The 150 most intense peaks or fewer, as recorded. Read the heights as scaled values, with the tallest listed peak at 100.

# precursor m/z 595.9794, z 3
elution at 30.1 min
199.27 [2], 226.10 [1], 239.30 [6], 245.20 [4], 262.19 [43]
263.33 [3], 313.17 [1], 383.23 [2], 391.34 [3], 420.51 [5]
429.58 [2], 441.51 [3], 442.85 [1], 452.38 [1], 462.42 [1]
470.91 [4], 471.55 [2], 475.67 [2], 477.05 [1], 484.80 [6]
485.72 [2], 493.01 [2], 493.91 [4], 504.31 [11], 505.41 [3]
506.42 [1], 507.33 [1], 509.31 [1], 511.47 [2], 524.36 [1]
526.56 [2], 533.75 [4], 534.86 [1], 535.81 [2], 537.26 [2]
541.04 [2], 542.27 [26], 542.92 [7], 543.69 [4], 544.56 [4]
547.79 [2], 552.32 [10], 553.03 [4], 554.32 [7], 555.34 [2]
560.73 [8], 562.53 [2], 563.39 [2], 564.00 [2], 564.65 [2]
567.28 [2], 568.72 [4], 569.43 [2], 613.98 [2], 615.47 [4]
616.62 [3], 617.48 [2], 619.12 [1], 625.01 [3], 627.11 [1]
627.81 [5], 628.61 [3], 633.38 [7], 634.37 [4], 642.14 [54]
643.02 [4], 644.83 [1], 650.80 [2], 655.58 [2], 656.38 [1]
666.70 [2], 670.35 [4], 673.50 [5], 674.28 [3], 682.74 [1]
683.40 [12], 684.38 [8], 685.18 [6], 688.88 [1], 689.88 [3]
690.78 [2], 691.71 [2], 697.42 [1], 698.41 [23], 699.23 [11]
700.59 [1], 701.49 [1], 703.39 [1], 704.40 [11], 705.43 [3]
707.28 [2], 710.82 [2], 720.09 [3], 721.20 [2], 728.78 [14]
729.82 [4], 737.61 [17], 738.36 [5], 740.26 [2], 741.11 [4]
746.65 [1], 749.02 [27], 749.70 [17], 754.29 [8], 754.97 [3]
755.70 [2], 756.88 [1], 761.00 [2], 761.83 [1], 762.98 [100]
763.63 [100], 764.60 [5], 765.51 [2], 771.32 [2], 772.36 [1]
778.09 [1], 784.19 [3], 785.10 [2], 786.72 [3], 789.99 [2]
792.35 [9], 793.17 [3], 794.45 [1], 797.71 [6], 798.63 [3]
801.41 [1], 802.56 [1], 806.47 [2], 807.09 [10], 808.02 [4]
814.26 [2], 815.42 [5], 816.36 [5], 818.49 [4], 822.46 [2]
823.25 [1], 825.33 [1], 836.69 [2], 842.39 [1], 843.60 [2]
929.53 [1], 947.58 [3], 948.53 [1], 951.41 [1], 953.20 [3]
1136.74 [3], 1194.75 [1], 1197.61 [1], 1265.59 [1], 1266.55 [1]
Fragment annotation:
y2 +SR 262.19
y3 +E 391.34
y4 +L 504.31
y5 +E 633.38
y6 +A 704.40
y7 +N 818.49
y8 +E 947.58
y9²⁺ +R 552.32
y11²⁺ +LE 673.50
y12²⁺ +Q 737.61
y13²⁺ +R 815.42
b4 554.32
b5 +E 683.40
b7²⁺ +RE 484.80
b8²⁺ +N 542.27
b10²⁺ +AE 642.14
b11²⁺ +L 698.41
b12²⁺ +E 762.98
y2-NH3 245.20
b6-NH3 822.46
y4 M+1 505.41
b4 M+1 555.34
y6 M+1 705.43
y8 M+1 948.53
Peptide: (cam)-VRQLERENAELESR, likely, 70% / anything else, unlikely, 30%
Observed mass: 1784.916 Da

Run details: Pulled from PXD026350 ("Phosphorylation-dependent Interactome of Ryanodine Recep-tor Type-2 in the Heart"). Sample source (organism): Mus musculus. Conditions of this sample: material: heart ventricle lysate. Digest: trypsin. MS/MS on LTQ Orbitrap Discovery, fragmentation by CID. The fragment scans are low resolution (about ±0.5 m/z).